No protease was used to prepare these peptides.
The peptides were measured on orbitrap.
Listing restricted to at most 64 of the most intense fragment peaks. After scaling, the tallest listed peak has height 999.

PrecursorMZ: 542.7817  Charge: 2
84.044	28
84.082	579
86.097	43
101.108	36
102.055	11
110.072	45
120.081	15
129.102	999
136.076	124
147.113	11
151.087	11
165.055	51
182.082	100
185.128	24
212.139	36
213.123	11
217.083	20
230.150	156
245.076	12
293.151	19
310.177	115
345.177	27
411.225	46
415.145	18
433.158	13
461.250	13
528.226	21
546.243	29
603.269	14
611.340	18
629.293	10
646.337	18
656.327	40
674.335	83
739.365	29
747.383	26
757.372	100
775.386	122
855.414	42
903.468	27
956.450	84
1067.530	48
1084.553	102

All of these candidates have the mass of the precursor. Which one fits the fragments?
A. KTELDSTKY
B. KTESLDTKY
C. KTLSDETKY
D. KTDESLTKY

D, KTDESLTKY.

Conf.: very strong
Ions assigned: E-H2O immonium = 84.044 | K-NH3 immonium = 84.082 | L/I immonium = 86.097 | a1 = 101.108 | E immonium = 102.055 | Y immonium = 136.076 | y1 = 182.082 | b2-H2O = 212.139 | b2-NH3 = 213.123 | b2 = 230.150 | y2-NH3 = 293.151 | y2 = 310.177 | b3 = 345.177 | y3 = 411.225 | TDES internal = 433.158 | y5 = 611.340 | b6-H2O = 656.327 | b6 = 674.335 | b7-H2O = 757.372 | b7 = 775.386 | y7 = 855.414 | b8 = 903.468 | y8 = 956.450 | prec = 1084.553